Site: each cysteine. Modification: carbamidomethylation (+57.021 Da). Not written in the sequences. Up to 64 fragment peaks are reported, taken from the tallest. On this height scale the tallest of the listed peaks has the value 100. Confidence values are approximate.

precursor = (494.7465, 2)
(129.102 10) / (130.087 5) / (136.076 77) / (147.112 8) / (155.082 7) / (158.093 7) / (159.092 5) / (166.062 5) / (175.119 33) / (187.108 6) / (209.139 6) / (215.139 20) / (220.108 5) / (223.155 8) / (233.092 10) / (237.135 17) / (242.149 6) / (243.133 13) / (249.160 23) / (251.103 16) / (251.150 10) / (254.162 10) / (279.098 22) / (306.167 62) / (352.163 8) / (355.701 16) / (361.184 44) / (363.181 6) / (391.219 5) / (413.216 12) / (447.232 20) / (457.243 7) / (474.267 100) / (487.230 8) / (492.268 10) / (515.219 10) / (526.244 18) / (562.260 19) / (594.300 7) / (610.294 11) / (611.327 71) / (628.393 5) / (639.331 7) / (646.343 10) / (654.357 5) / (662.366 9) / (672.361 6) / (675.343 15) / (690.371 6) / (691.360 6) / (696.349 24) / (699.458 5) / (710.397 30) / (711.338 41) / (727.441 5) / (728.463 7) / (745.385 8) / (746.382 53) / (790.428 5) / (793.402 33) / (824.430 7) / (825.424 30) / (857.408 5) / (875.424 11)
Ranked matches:
1. YDVHLGER (confidence 0.99)
Chemical formula: C43H65N13O14
Calculated monoisotopic mass: 987.4774 Da
Error: +1.1 ppm
Share of listed intensity explained: 54%
Bond coverage: 6 of 7
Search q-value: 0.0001
Measured neutral mass: 987.478 Da
Annotation:
- y1, 175.119
- y3, 361.184
- y4, 474.267
- y5, 611.327
- y5²⁺, 306.167
- y6, 710.397
- y6²⁺, 355.701
- y7, 825.424
- y7²⁺, 413.216
- b2, 279.098
- y1-NH3, 158.093
- y4-NH3, 457.243
- y5-NH3, 594.300
- b5-H2O, 610.294
- a2, 251.103
- internal VH-CO, 209.139
- internal HL-CO, 223.155
- internal VH, 237.135
- internal HL, 251.150
- internal DVH, 352.163
- Y immonium, 136.076

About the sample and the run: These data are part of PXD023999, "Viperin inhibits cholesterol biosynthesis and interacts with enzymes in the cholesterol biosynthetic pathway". The sample was sourced from Homo sapiens. The sample: strain: HEK293T; material: cells; genotype: 3x-FLAG-viperin overexpression; treatment: anti-FLAG pull-down; extract: anti-FLAG immunoprecipitation. Digested with trypsin. Acquisition: HCD on Orbitrap Fusion.